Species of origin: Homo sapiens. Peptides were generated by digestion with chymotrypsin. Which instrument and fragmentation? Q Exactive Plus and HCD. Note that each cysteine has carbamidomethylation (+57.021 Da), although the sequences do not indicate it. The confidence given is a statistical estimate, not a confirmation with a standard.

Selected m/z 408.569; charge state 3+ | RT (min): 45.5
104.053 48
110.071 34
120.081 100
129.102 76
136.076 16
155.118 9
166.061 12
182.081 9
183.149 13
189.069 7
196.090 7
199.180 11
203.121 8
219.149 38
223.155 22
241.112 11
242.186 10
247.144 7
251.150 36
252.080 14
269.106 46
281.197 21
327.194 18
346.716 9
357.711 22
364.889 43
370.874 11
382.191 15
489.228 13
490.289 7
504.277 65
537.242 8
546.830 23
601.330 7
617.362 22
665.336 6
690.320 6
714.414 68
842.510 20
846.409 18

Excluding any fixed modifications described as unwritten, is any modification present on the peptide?
No modification to report.

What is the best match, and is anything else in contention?
MHLKPISREL
Certainty: 99%

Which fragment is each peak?
- 504.277: y4
- 617.362: y5
- 714.414: y6
- 357.711: y6++
- 842.510: y7
- 546.830: y9++
- 364.889: y9+++
- 269.106: b2
- 382.191: b3
- 241.112: a2
- 104.053: Imm-M
- 110.071: Imm-H